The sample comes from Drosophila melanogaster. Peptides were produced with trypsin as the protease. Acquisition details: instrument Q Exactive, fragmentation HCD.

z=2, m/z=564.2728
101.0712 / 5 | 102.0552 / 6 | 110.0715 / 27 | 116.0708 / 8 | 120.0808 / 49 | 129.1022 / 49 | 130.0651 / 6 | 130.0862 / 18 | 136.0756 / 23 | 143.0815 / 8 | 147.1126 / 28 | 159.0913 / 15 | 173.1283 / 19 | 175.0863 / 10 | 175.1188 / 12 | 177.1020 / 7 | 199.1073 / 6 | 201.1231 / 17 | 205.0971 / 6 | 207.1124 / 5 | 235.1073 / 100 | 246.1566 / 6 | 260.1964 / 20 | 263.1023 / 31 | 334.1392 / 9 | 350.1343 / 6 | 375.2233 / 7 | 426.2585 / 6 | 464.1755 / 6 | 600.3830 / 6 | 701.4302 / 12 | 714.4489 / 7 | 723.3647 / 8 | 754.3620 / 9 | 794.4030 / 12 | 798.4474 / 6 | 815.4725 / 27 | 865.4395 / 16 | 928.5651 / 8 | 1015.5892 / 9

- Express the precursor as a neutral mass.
  First m/z − 1.00728, then × 2: 1126.531 Da.

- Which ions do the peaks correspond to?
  {"147.1126": "y1", "260.1964": "y2", "375.2233": "y3", "723.3647": "y6", "794.4030": "y7", "865.4395": "y8", "263.1023": "b2", "334.1392": "b3", "129.1022": "y1-H2O", "130.0862": "y1-NH3", "235.1073": "a2", "143.0815": "internal AA", "350.1343": "internal SFD", "464.1755": "internal NSFD", "120.0808": "immonium F"}

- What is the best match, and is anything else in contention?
  1) DFAANSFDIK (0.99)

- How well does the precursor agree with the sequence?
  A theoretical m/z of 564.2720 puts the error at +1.4 ppm.

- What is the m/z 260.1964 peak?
  The signal at m/z 260.1964 is annotated y2: the last 2 residues (IK), charge 1+.